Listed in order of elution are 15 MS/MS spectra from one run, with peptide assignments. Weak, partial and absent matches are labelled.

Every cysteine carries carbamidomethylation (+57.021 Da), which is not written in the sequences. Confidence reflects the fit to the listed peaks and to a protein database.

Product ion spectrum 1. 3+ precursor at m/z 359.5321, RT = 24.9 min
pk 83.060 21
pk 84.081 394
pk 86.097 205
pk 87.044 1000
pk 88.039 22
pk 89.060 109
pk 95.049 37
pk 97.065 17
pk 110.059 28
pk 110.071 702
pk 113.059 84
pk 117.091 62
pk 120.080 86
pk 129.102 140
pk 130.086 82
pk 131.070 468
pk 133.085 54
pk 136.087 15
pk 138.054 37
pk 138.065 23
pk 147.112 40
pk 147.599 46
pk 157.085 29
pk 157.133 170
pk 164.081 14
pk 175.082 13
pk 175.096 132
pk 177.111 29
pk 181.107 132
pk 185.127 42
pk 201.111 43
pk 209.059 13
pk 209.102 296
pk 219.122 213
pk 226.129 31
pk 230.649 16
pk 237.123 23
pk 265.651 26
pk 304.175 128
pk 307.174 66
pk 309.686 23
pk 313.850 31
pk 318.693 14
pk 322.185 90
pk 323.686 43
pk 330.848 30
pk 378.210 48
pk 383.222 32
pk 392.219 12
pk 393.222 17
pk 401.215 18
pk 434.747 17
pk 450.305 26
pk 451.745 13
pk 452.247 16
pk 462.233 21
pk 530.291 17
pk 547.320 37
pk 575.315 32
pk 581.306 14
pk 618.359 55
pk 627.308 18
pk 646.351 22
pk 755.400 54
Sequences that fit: unidentified

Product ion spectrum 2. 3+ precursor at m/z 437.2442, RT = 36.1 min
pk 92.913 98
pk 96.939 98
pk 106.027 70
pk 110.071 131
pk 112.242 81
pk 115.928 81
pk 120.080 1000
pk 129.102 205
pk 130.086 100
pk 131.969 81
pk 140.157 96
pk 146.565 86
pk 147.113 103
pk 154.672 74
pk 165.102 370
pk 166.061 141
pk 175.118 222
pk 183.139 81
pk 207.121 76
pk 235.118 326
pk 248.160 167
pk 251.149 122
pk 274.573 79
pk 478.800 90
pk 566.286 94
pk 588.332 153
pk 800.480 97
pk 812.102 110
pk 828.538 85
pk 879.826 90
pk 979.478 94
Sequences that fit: unknown

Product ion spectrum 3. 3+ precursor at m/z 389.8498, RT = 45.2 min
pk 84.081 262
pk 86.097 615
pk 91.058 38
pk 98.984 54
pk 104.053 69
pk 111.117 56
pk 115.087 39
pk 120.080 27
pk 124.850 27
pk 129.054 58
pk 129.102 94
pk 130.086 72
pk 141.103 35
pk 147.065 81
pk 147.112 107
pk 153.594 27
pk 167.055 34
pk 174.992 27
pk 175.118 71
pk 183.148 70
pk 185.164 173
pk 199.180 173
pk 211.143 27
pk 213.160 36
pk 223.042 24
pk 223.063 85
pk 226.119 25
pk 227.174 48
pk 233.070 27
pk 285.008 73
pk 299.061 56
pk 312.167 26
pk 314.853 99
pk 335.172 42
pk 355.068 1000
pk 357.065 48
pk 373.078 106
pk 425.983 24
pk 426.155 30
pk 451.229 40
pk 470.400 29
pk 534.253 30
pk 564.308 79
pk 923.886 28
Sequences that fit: no confident match

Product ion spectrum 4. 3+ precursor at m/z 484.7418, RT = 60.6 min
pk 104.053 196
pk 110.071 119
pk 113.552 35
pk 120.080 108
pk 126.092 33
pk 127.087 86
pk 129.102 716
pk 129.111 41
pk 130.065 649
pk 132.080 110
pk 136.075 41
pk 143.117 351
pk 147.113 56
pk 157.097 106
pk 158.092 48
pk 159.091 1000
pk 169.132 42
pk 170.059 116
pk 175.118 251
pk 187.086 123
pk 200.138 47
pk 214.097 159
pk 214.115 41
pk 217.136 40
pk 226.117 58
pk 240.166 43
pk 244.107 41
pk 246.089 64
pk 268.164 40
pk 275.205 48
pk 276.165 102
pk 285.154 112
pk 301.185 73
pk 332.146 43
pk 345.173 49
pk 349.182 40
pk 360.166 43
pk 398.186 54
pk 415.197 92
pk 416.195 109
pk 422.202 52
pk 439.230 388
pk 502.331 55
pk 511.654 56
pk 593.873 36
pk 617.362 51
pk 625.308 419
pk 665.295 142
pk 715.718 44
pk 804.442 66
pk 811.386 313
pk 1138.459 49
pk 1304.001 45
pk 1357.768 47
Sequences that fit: unidentified

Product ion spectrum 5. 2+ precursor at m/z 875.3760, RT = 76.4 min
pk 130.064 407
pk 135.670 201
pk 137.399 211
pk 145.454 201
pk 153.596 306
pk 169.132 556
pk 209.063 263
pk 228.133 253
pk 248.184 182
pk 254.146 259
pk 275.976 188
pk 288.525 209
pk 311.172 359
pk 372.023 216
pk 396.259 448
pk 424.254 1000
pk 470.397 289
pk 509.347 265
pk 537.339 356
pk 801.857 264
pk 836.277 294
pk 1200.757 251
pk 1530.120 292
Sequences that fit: no confident match

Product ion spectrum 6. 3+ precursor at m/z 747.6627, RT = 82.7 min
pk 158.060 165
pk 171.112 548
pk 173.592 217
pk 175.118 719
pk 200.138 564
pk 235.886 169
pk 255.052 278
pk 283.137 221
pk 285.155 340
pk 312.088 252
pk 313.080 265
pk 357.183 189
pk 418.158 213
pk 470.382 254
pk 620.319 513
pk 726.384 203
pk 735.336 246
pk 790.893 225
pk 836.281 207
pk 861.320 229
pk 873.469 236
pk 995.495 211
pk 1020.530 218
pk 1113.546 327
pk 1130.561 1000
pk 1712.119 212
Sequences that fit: no confident match

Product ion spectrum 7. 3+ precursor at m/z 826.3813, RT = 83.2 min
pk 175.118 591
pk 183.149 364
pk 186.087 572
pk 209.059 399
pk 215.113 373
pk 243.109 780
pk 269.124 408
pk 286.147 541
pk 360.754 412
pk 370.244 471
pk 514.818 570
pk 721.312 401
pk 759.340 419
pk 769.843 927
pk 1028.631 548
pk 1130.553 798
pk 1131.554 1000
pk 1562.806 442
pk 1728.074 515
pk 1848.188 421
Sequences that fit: none found

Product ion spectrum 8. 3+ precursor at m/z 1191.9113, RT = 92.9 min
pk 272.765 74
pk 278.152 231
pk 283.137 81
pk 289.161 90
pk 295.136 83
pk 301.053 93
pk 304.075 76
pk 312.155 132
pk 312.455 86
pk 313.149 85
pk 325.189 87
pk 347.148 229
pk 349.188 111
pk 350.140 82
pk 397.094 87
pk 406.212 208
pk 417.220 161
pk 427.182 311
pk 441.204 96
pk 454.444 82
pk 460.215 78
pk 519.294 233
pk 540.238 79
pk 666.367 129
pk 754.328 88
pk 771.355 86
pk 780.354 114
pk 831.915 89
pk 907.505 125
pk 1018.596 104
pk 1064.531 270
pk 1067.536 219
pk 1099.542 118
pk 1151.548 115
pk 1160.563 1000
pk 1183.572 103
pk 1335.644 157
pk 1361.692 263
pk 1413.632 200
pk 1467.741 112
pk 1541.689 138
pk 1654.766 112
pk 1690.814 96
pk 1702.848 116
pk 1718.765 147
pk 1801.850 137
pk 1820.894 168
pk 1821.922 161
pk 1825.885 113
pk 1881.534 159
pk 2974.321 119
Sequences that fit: no reliable match

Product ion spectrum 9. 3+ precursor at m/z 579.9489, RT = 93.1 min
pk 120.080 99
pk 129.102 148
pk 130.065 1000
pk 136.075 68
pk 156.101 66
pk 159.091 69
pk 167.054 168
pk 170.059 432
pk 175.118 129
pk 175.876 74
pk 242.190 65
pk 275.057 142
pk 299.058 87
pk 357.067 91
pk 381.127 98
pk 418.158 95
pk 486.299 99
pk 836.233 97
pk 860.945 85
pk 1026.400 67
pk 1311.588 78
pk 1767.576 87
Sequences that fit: none found

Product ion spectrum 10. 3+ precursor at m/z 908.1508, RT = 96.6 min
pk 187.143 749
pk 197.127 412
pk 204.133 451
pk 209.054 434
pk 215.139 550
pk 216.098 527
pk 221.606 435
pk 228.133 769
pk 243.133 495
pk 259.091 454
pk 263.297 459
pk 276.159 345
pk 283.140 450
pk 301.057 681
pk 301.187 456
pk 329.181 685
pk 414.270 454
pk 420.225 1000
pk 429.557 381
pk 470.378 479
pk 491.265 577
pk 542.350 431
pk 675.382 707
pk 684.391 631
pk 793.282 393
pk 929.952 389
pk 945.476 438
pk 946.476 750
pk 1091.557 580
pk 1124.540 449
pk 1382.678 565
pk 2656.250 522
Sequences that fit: {"LTGGLVGVLTEDGKTQLYSDALACIK": "highly likely, 90%"}
Monoisotopic mass: 2721.4259 Da; Bond coverage: 7 of 25; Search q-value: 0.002
Marked peaks:
pk 187.143 749 a2
pk 197.127 412 b2-H2O
pk 204.133 451 ?
pk 209.054 434 ?
pk 215.139 550 b2
pk 216.098 527 internal TGG
pk 221.606 435 ?
pk 228.133 769 internal GGL
pk 243.133 495 ?
pk 259.091 454 ?
pk 263.297 459 ?
pk 276.159 345 ?
pk 283.140 450 ?
pk 301.057 681 ?
pk 301.187 456 a4
pk 329.181 685 b4
pk 414.270 454 ?
pk 420.225 1000 y3
pk 429.557 381 ?
pk 470.378 479 ?
pk 491.265 577 y4
pk 542.350 431 ?
pk 675.382 707 y6
pk 684.391 631 ?
pk 793.282 393 ?
pk 929.952 389 ?
pk 945.476 438 ?
pk 946.476 750 ?
pk 1091.557 580 y20++
pk 1124.540 449 ?
pk 1382.678 565 y12
pk 2656.250 522 ?

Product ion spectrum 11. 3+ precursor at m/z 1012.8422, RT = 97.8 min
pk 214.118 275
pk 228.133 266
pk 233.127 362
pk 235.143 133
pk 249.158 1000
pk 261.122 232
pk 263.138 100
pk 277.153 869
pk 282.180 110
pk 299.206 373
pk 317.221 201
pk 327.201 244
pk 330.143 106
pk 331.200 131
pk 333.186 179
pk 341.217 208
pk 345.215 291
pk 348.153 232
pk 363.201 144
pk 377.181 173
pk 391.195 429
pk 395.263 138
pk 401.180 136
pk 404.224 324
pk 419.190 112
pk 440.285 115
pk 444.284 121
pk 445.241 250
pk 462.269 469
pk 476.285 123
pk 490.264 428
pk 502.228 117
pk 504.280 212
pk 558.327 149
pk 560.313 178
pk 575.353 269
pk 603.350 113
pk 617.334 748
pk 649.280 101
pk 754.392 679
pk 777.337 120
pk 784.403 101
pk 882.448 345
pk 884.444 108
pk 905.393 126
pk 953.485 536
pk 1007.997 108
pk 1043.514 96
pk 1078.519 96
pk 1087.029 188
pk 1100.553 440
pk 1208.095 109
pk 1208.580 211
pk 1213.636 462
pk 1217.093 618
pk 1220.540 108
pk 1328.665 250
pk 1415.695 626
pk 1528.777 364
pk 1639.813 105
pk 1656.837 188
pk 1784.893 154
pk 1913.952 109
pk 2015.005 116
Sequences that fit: no confident match

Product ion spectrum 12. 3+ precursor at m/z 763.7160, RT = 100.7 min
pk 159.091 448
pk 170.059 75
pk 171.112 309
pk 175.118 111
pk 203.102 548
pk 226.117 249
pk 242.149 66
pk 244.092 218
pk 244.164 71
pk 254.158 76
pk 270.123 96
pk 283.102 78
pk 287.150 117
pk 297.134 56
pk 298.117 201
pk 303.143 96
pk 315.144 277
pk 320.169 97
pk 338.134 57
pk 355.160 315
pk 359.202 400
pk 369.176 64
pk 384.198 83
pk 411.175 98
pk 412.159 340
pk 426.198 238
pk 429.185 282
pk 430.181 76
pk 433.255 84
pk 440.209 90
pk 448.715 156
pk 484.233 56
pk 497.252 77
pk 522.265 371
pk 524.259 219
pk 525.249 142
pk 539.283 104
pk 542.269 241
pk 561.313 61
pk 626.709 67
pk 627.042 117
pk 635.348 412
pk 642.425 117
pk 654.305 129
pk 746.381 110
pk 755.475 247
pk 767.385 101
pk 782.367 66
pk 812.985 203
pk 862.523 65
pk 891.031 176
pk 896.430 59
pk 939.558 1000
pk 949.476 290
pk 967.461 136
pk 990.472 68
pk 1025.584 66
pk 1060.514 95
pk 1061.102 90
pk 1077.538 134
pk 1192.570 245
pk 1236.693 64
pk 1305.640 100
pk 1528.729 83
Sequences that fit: not identified

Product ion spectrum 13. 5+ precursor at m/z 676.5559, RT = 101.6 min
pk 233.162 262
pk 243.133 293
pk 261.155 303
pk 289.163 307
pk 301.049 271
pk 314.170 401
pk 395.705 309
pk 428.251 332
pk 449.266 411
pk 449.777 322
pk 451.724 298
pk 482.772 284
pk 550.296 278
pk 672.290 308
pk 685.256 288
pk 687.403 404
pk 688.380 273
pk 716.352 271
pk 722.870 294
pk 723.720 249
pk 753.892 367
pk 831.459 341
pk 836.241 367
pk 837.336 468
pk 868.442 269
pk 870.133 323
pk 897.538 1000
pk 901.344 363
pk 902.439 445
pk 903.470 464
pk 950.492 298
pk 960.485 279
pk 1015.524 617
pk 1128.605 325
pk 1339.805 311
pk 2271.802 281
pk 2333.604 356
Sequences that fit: unassigned

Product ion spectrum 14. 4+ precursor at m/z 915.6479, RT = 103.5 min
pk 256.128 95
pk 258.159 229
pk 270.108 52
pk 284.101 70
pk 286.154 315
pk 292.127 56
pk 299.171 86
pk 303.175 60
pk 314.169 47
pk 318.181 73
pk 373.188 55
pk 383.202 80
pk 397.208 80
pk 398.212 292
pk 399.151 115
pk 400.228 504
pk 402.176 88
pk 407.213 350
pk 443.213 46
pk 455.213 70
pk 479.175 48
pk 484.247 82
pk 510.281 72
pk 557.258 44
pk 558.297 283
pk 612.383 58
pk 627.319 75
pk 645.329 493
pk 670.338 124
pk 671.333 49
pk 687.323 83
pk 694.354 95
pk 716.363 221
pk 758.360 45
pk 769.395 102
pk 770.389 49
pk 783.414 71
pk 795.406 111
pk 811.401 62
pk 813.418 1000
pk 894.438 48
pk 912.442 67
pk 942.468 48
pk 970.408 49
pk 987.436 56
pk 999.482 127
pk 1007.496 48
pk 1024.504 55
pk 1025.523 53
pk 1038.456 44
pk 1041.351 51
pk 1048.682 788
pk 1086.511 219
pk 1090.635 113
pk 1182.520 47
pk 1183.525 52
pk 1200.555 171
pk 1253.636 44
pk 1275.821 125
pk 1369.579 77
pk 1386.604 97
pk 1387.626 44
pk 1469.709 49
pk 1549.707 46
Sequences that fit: unassigned
Some peaks fit a peptide that may have been co-isolated: AIEELGGIPLILPLVAGR (2+, m/z 916.05): y3 = 303.18, b3 = 314.17, b4 = 443.21, y6 = 612.38, b7 = 670.34, y10 = 1048.68, y13 = 1275.82

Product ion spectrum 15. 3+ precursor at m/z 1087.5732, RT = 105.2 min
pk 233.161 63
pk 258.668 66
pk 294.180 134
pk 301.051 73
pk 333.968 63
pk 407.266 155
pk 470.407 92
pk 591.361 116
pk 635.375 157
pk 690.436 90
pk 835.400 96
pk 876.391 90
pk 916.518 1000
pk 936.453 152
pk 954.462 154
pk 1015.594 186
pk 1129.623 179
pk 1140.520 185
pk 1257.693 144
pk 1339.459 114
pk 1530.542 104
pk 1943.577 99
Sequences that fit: no confident match

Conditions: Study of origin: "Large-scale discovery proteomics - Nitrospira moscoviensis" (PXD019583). The sample derives from Nitrospira moscoviensis. Soluble proteins: bead/sonication lysis, TCA precipitation, urea, DTT/IAM, trypsin, high pH RP fractionation (8 fractions). Membranes: French press, ultracentrifugation, DDM solubilisation, LysC/trypsin/chymotrypsin digests, Oasis HLB. Nano-LC DDA on Q Exactive Plus, duplicate injections. Digestion enzyme: trypsin.